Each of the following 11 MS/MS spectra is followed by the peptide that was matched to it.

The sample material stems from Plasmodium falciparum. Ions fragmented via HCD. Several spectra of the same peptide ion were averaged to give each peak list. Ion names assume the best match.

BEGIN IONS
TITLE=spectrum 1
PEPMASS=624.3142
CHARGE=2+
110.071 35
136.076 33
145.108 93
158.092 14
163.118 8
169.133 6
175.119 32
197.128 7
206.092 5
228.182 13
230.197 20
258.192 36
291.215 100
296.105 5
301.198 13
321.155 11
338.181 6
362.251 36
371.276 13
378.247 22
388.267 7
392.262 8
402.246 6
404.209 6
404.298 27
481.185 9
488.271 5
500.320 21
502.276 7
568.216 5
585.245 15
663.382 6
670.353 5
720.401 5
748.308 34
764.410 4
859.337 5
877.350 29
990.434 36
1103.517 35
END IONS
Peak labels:
175.119  y1
338.181  y2
585.245  y4
748.308  y5
877.350  y6
990.434  y7
258.192  b1
371.276  b2
500.320  b3
663.382  b4
158.092  y1-NH3
321.155  y2-NH3
481.185  y3-NH3
568.216  y4-NH3
859.337  y6-H2O
230.197  a1
136.076  Y immonium
145.108  cleaved tag
Putative IDs:
* (itraq4)-LIEYSC(cam)YR - 99%
Monoisotopic mass: 1246.6138 Da

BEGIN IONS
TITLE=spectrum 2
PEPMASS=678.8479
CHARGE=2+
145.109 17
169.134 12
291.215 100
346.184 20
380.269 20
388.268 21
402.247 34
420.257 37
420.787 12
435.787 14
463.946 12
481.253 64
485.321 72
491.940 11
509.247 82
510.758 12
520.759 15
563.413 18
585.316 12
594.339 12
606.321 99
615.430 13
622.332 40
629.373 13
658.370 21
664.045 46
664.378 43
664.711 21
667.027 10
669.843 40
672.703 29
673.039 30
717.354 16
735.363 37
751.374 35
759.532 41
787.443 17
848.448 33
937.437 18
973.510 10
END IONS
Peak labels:
291.215  y1
420.257  y2
606.321  y4
735.363  y5
848.448  y6
346.184  b3
509.247  b4
622.332  b5
751.374  b6
937.437  b8
402.247  y2-H2O
717.354  y5-H2O
481.253  a4
594.339  a5
669.843  prec-H2O++
145.109  cleaved tag
Putative IDs:
* (itraq4)-GSGYLEGEEK(itraq4) - 99%
Monoisotopic mass: 1355.6812 Da

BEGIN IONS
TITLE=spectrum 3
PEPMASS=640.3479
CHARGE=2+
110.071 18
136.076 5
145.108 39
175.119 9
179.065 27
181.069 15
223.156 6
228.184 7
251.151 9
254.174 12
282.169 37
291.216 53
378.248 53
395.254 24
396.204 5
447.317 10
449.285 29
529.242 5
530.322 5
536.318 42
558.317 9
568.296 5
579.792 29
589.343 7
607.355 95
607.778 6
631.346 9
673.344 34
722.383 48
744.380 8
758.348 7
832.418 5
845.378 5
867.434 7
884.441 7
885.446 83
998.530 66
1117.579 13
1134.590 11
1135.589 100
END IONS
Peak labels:
291.216  y1
378.248  y2
449.285  y3
536.318  y4
607.355  y5
722.383  y6
885.446  y7
998.530  y8
282.169  b1
395.254  b2
558.317  b3
673.344  b4
744.380  b5
589.343  y5-H2O
867.434  y7-H2O
884.441  b7-H2O
254.174  a1
530.322  a3
631.346  prec-H2O++
110.071  H immonium
136.076  Y immonium
145.108  cleaved tag
Putative IDs:
* (itraq4)-HLYDASASK(itraq4) - 99%
Monoisotopic mass: 1278.6812 Da
Source protein: Plasmepsin IV (PMIV, Q8IM16)
Protein's organism: Plasmodium falciparum

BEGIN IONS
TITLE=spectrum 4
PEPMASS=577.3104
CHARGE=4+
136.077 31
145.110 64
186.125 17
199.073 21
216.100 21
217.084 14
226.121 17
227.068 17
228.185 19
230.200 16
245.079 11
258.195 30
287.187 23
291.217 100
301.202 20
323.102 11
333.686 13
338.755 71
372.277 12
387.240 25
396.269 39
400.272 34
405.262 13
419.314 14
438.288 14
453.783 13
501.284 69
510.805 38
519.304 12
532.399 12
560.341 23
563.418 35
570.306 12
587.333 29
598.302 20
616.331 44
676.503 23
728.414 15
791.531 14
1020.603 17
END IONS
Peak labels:
291.217  y1
563.418  y2
676.503  y3
338.755  y3++
791.531  y4
396.269  y4++
453.783  y5++
1020.603  y6
510.805  y6++
560.341  y7++
258.195  b1
387.240  b2
501.284  b3
728.414  b5
598.302  b4-NH3
230.200  a1
199.073  int DT-H2O
216.100  int TN
217.084  int DT
227.068  int ED-H2O
245.079  int ED
145.110  cleaved tag
Putative IDs:
* (itraq4)-LENNIEDTNVNDDIK(itraq4)K(itraq4) - 99%
Monoisotopic mass: 2305.2127 Da

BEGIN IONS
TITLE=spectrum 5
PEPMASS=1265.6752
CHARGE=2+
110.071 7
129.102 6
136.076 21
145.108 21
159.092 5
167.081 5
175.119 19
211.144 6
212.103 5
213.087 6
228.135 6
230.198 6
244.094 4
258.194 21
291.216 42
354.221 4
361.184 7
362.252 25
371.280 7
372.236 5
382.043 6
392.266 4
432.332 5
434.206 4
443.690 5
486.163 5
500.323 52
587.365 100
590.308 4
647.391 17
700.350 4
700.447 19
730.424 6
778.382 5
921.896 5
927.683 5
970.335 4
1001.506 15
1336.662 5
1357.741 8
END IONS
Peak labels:
291.216  y1
362.252  y2
587.365  y4
700.447  y5
258.194  b1
371.280  b2
500.323  b3
647.391  b4
730.424  b5-H2O
230.198  a1
211.144  int LP
228.135  int NI
244.094  int NE
136.076  Y immonium
145.108  cleaved tag
Putative IDs:
* (itraq4)-LIEFTTSNENYFNILPQAK(itraq4) - 90%
Monoisotopic mass: 2529.3359 Da

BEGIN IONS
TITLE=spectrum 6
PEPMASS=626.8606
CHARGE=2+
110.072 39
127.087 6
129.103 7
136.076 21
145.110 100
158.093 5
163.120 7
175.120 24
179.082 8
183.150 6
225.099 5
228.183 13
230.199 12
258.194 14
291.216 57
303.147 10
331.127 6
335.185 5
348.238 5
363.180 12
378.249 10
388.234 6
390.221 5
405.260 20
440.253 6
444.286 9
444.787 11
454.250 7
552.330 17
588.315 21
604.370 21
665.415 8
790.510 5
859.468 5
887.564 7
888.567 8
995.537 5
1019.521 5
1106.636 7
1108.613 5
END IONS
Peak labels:
291.216  y1
405.260  y2
552.330  y3
665.415  y4
995.537  y7
258.194  b1
588.315  b4
388.234  y2-NH3
230.199  a1
331.127  int TND
145.110  cleaved tag
Putative IDs:
* (itraq4)-LTNDIFNK(itraq4) - 99%
Monoisotopic mass: 1251.7067 Da

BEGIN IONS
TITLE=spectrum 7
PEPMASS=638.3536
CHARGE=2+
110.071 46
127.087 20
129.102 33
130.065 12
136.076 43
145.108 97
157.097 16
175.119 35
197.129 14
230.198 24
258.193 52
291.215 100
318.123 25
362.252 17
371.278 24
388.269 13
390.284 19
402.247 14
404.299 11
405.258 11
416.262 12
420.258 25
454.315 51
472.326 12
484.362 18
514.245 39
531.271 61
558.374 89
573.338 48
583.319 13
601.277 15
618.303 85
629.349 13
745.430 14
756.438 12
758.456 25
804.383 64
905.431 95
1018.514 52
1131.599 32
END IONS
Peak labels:
175.119  y1
531.271  y4
618.303  y5
804.383  y6
905.431  y7
1018.514  y8
258.193  b1
371.278  b2
472.326  b3
745.430  b5
318.123  y2-NH3
514.245  y4-NH3
601.277  y5-NH3
454.315  b3-H2O
230.198  a1
629.349  prec-H2O++
197.129  int PV
145.108  cleaved tag
Putative IDs:
* (itraq4)-LITWSPVC(cam)R - 99%
Monoisotopic mass: 1274.6927 Da

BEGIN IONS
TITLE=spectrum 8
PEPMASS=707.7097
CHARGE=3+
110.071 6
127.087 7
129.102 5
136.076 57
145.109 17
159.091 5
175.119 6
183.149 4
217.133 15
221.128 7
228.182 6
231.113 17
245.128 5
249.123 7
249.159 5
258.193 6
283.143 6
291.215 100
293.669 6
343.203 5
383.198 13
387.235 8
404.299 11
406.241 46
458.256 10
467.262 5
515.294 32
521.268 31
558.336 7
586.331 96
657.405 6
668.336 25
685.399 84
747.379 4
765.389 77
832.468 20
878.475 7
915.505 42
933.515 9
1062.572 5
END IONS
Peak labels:
291.215  y1
406.241  y2
521.268  y3
668.336  y4
765.389  y5
383.198  y5++
878.475  y6
258.193  b1
387.235  b2
515.294  b3
586.331  b4
685.399  b5
832.468  b6
933.515  b7
747.379  y5-H2O
915.505  b7-H2O
1062.572  b8-H2O
558.336  a4
657.405  a5
217.133  int PF-CO
221.128  int FT-CO
231.113  int FT-H2O
245.128  int PF
249.123  int FT
136.076  Y immonium
145.109  cleaved tag
Putative IDs:
* (itraq4)-IEQAVFTFYLPFDDK(itraq4) - 99%
Monoisotopic mass: 2120.1074 Da
Source protein: Plasmepsin I (PMI, Q7KQM4)
Protein's organism: Plasmodium falciparum

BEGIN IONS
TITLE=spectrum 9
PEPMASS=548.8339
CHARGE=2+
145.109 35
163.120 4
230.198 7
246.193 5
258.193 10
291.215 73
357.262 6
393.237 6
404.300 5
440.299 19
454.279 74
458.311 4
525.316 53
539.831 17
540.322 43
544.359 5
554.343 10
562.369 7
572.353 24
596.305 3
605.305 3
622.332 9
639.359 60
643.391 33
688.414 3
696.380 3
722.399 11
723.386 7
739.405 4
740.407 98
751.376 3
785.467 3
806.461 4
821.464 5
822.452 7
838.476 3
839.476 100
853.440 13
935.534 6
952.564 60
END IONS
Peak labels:
291.215  y1
454.279  y2
525.316  y3
639.359  y4
740.407  y5
839.476  y6
258.193  b1
357.262  b2
458.311  b3
572.353  b4
643.391  b5
806.461  b6
622.332  y4-NH3
722.399  y5-H2O
723.386  y5-NH3
821.464  y6-H2O
822.452  y6-NH3
440.299  b3-H2O
554.343  b4-H2O
230.198  a1
544.359  a4
539.831  prec-H2O++
540.322  prec-NH3++
145.109  cleaved tag
Putative IDs:
* (itraq4)-IVTNAYK(itraq4) - 99%
Monoisotopic mass: 1095.6532 Da

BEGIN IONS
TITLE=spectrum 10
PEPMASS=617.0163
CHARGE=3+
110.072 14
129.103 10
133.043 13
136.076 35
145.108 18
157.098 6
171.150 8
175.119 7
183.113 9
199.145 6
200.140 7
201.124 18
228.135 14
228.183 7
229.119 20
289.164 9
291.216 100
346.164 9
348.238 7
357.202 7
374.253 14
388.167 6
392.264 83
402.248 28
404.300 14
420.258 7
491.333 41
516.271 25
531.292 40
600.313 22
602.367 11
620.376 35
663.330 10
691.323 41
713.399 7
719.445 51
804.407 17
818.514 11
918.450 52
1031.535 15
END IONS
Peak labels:
291.216  y1
392.264  y2
491.333  y3
620.376  y4
719.445  y5
818.514  y6
289.164  b2
402.248  b3
531.292  b4
691.323  b5
804.407  b6
918.450  b7
1031.535  b8
602.367  y4-H2O
374.253  a3
663.330  a5
171.150  int VV-CO
183.113  int SI-H2O
199.145  int VV
200.140  int LN-CO
201.124  int SI
228.135  int LN
229.119  int VE
388.167  int C(cam)LN
133.043  C(cam) immonium
145.108  cleaved tag
Putative IDs:
* (itraq4)-GSIEC(cam)LNLVVEVTK(itraq4) - 99%
Monoisotopic mass: 1848.0270 Da
Source protein: Phosphoglycerate kinase (PGK, P27362)
Protein's organism: Plasmodium falciparum

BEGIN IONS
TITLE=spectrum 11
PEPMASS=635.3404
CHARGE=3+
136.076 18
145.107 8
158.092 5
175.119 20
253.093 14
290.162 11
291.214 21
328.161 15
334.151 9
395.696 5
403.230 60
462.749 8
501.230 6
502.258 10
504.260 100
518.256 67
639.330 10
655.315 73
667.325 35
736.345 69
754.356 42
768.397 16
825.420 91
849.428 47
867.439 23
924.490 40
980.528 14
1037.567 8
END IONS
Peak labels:
175.119  y1
403.230  y3
518.256  y4
655.315  y5
328.161  y5++
768.397  y6
825.420  y7
924.490  y8
462.749  y8++
1037.567  y9
504.260  b3
667.325  b4
754.356  b5
867.439  b6
980.528  b7
158.092  y1-NH3
501.230  y4-NH3
736.345  b5-H2O
849.428  b6-H2O
639.330  a4
253.093  int HD
136.076  Y immonium
145.107  cleaved tag
Putative IDs:
* (itraq4)-LMDYSLLVGIHDVER - 99%
Monoisotopic mass: 1902.9995 Da